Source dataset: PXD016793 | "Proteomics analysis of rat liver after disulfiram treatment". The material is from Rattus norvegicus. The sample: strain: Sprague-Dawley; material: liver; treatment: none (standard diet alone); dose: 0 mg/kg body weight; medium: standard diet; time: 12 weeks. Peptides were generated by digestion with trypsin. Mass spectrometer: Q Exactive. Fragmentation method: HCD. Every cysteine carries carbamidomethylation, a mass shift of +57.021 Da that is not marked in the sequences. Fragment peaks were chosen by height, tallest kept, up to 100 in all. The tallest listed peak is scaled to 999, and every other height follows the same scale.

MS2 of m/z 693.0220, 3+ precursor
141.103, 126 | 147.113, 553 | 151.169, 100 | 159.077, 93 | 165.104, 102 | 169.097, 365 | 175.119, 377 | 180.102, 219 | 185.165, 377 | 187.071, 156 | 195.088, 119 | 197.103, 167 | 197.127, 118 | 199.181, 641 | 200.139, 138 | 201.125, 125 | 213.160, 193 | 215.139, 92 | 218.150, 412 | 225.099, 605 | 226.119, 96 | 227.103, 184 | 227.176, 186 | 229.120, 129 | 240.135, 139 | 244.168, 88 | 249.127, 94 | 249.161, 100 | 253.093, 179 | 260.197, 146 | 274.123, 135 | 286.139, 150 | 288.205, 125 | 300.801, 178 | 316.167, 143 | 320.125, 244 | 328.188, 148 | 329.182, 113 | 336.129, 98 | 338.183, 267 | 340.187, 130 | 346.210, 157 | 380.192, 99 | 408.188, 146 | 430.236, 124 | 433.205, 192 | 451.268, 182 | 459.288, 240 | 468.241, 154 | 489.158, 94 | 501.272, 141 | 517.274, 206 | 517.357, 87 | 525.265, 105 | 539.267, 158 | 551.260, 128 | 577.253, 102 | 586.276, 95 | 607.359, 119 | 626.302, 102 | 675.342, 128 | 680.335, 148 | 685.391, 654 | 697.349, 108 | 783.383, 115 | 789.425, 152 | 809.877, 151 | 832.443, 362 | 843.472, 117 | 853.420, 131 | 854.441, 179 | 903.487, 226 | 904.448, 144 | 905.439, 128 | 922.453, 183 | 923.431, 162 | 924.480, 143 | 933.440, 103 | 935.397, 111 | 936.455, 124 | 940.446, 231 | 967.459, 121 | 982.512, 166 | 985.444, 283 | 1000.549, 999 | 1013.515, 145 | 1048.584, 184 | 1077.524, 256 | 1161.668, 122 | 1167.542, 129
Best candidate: LIDHM(ox)VQSHPAFPELQAK (99%)
Modified residues: oxidation on M5; Error: -1.0 ppm; Bond coverage: 13 of 17; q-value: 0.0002; Neutral mass: 2076.044 Da; Order not fixed by the main ion series: D3-H4, V6-Q7, P13-E14
Marked peaks:
m/z 147.11: y1+
m/z 199.18: a2+
m/z 200.14: y2-H2O+
m/z 201.13: y2-NH3+
m/z 218.15: y2+
m/z 227.18: b2+
m/z 240.14: b4++
m/z 316.17: internal PAF
m/z 329.18: y3-NH3+
m/z 340.19: internal PEL
m/z 346.21: y3+
m/z 459.29: y4+
m/z 539.27: b9++
m/z 626.30: b5+
m/z 685.39: y6+
m/z 789.43: b7-CH4SO+
m/z 809.88: b14++
m/z 832.44: y7+
m/z 853.42: b7+
m/z 903.49: y8+
m/z 922.45: b8-H2O+
m/z 923.43: b8-NH3+
m/z 940.45: b8+
m/z 1000.55: y9+
m/z 1013.52: b9-CH4SO+
m/z 1077.52: b9+